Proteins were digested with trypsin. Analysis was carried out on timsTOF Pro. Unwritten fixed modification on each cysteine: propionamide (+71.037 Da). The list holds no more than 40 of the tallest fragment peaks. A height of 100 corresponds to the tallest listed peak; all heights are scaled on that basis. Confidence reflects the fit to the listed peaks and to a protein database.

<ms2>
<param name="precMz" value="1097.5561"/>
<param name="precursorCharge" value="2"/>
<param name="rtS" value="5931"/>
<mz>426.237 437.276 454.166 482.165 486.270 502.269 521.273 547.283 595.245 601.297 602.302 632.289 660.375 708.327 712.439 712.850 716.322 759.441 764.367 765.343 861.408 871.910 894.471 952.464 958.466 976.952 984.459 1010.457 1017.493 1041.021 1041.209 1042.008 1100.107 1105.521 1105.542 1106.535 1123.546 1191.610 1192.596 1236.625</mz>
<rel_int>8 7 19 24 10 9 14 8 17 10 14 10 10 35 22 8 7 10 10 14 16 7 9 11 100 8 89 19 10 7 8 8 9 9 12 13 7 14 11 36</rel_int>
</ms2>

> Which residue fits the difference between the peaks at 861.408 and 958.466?
A gap of 97.058 fits proline (P), residue mass 97.053.

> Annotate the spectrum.
y4 521.273, y6 +QD 764.367, y7 +P 861.408, y8 +P 958.466, y9 +F 1105.542, y14^2 871.910, y16^2 +PQ 984.459, y17^2 +L 1041.021, b6 712.439, b10 1236.625, y8-CH4SO 894.471, y16-CH4SO^2 952.464, internal LPQF 486.270, internal PQFLD 601.297, internal PQFLDD 716.322

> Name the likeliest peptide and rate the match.
- ILPQFLDDFFPPQDIM[+15.9949]NK: confident, 99%

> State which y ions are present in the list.
y4, y6, y7, y8, y9, y14, y16 and y17.

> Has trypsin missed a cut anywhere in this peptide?
None were missed.

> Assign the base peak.
The peak at m/z 958.466 is y8: the last 8 residues (PPQDIMNK), charge 1+.

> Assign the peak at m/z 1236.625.
That peak, m/z 1236.625, is b10: the first 10 residues (ILPQFLDDFF), charge 1+.